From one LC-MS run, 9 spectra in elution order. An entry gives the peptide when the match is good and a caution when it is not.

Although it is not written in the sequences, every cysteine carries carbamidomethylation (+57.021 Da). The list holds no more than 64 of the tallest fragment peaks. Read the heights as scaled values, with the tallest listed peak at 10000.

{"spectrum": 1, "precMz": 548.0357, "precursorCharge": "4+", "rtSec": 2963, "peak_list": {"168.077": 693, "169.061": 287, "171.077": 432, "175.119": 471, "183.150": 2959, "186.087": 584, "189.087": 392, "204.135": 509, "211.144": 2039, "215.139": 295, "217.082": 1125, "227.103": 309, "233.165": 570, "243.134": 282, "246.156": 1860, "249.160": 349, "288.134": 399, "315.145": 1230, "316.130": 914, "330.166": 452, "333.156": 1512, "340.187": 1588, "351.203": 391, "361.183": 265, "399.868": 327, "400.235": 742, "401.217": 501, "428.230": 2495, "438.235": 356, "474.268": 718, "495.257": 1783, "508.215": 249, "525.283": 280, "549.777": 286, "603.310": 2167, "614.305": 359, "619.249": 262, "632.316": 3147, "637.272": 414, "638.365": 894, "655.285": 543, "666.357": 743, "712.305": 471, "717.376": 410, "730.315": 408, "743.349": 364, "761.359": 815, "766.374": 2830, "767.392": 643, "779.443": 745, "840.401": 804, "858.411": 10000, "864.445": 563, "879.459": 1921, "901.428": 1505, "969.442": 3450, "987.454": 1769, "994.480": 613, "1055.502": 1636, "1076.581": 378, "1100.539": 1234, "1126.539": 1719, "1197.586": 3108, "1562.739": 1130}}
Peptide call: AGGLLTIHCENDKITNYLR selected as M+1 - likely
Peak labels:
ion	m/z
y1+	175.119
y5+	666.357
y6+	779.443
y12+	1562.739
b3+	186.087
b3-H2O+	168.077

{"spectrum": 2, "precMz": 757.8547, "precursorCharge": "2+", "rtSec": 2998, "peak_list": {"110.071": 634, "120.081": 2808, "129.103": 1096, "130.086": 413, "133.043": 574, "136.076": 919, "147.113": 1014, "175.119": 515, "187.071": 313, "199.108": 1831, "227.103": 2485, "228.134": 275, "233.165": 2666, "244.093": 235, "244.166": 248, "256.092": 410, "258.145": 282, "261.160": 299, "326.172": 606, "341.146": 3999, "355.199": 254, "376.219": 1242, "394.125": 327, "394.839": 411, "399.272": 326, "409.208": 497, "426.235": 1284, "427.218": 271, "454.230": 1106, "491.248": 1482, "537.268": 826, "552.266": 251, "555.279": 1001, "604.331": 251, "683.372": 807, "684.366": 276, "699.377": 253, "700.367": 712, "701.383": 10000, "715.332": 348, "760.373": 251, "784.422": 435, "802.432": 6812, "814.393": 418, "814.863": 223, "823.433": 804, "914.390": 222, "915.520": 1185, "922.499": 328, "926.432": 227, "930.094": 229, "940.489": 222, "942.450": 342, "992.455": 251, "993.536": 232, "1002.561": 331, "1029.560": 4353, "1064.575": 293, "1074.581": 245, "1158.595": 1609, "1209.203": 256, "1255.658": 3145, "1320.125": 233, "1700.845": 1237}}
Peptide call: ADSAEVQVYFEEK - very likely
Precursor mass error: +0.8 ppm | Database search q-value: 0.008 | Source protein: Efflux ABC transporter, permease protein (FUT82_12180, A0A0B7GW77)
Peak labels:
ion	m/z
y1+	147.113
y4+	552.266
y5+	715.332
y6+	814.393
y7+	942.450
b2+	187.071
y1-H2O+	129.103
y1-NH3+	130.086
y2-H2O+	258.145
b3-H2O+	256.092
imm F	120.081
imm Y	136.076
Likely interfering peptide: FIPENITPIDTQK, charge 2, m/z 758.41; its peaks: b2+ 261.160, y3+ 376.219, y4+ 491.248, y5+ 604.331, y6+ 701.383, y7+ 802.432, y9+ 1029.560, y10+ 1158.595, y11+ 1255.658

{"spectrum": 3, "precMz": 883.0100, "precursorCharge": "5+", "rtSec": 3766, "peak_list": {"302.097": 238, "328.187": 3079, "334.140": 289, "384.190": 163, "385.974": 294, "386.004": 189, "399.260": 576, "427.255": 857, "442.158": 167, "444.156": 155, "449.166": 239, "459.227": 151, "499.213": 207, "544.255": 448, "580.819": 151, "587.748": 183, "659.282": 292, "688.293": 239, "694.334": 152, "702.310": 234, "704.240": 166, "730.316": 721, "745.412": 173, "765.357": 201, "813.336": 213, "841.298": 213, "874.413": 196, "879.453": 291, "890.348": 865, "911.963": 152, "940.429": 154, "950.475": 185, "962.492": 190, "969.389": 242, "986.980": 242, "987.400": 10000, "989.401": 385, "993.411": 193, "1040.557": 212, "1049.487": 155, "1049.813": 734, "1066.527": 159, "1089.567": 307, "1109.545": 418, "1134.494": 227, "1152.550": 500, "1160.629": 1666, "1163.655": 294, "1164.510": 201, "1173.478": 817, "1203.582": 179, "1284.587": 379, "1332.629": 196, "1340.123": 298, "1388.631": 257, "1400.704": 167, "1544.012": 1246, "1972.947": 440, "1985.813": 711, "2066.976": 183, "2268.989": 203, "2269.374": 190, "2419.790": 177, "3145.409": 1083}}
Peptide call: no peptide assigned
Several fragments fit a peptide of similar m/z: VLDVMGTDGEFVPCLHSVGKPLAPGQTDEGQWPCADMEHK, charge 5, m/z 882.41; its peaks: b3+ 328.187, b4+ 427.255, y4+ 544.255, y5+ 659.282, y6+ 730.316, y7+ 890.348, y8+ 987.400, y9+ 1173.478, y17+ 1985.813, y28+ 3145.409

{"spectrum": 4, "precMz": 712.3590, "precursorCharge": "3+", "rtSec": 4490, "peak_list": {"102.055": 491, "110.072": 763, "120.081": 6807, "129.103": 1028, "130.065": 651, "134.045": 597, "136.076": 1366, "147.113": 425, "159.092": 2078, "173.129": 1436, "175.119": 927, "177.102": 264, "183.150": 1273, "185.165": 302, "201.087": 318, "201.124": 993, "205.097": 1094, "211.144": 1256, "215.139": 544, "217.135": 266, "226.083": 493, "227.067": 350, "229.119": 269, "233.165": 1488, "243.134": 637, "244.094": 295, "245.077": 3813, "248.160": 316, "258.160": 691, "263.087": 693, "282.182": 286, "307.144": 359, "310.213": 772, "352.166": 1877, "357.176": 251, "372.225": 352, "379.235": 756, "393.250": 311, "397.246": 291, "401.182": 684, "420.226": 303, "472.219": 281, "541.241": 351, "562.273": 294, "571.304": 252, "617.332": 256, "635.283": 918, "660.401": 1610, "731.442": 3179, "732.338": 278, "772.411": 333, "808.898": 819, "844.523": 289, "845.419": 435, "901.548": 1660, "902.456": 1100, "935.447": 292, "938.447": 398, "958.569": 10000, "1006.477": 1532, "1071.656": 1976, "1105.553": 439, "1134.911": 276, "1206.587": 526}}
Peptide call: ENLTNFPITVAEMLHSYR - very likely
Precursor mass error: +1.6 ppm | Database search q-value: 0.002
Peak labels:
ion	m/z
y1+	175.119
y4+	562.273
y7+	935.447
y8+	1006.477
y9+	1105.553
y10+	1206.587
b2+	244.094
b3+	357.176
b2-H2O+	226.083
b2-NH3+	227.067
a1+	102.055
imm H	110.072
imm F	120.081
imm Y	136.076

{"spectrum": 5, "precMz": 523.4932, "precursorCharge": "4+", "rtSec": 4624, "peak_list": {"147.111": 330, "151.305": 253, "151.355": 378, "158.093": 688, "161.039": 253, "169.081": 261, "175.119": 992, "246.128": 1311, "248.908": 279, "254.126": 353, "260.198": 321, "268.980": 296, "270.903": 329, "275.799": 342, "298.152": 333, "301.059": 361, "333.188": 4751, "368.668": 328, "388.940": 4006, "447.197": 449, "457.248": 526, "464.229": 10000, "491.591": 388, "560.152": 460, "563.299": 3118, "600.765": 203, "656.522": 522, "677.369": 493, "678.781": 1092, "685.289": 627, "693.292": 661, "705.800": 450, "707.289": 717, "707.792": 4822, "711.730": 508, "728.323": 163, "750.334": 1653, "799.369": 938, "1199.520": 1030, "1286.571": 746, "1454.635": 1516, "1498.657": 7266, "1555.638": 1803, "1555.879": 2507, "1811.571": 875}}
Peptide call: no reliable match

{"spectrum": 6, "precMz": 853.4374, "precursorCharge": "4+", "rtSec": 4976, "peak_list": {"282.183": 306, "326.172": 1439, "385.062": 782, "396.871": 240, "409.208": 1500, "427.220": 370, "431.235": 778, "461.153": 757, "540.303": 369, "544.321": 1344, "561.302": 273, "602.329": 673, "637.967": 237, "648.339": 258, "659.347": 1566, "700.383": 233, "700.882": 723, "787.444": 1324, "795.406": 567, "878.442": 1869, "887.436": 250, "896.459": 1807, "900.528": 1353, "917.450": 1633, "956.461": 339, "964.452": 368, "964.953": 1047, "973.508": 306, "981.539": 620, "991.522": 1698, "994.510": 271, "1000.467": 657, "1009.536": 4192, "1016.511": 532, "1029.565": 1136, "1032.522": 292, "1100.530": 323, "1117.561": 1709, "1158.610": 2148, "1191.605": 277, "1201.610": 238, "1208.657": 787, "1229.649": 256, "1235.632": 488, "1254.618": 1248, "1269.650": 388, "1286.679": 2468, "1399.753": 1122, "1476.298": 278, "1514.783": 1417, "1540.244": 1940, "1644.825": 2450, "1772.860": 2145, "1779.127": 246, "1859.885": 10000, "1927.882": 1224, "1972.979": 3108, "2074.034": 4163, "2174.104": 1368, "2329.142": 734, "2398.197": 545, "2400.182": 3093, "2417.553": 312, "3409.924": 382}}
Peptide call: unknown
Several fragments fit a peptide of similar m/z: KIDGFSFTIPEVTISEEDIQEELKDIQQR, charge 4, m/z 852.69; its peaks: y3+ 431.235, y4+ 544.321, b5+ 561.302, b6+ 648.339, y5+ 659.347, y6+ 787.444, b7+ 795.406, y7+ 900.528, b9+ 1009.536, y8+ 1029.565, y9+ 1158.610, b11+ 1235.632, y11+ 1399.753, y12+ 1514.783, y14+ 1772.860, y16+ 1972.979, y17+ 2074.034

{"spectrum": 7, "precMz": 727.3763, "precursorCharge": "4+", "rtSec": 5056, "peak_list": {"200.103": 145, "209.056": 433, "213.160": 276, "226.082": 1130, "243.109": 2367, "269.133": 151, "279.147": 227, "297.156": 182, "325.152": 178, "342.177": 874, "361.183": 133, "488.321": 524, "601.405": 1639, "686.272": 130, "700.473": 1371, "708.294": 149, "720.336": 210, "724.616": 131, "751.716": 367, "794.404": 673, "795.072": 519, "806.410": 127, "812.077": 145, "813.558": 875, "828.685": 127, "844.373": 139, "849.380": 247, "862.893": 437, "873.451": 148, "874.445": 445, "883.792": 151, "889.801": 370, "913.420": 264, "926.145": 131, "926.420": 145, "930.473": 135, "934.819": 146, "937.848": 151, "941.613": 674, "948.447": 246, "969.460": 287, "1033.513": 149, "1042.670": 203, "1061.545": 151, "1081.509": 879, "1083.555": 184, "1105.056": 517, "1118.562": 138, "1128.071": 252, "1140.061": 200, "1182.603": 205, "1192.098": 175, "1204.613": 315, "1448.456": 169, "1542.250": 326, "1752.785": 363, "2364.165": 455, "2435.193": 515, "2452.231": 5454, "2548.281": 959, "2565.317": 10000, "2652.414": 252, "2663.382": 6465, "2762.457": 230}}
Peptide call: unknown

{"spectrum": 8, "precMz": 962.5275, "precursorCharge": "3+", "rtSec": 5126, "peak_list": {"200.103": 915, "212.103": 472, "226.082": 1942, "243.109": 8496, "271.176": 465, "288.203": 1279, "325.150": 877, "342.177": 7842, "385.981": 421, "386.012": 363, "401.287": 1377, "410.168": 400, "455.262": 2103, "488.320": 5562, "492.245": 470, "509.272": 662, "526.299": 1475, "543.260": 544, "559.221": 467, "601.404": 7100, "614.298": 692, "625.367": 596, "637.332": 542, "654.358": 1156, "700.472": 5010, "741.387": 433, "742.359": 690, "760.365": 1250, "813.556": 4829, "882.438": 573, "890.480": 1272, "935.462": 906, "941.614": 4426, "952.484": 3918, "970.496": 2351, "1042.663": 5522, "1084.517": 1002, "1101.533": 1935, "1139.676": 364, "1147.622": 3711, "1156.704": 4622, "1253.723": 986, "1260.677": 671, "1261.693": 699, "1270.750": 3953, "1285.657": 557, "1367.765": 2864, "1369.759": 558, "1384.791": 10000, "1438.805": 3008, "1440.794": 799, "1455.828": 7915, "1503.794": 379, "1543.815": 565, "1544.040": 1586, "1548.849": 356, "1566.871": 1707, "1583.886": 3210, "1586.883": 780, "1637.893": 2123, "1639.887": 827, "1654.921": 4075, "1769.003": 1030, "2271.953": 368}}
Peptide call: unidentified

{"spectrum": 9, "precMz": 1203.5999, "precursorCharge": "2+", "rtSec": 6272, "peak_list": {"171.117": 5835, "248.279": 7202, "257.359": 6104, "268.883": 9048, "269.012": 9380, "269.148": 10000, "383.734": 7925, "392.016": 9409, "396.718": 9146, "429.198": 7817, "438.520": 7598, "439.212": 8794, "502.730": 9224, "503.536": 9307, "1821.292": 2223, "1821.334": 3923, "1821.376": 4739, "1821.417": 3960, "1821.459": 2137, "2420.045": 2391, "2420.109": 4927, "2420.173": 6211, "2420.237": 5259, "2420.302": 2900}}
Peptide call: unidentified

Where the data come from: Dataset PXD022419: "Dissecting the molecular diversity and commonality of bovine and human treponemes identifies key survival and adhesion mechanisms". Recorded for this sample: organism: Treponema phagedenis; material: cell pellet. Digestion protease: trypsin. These spectra were measured on Q Exactive.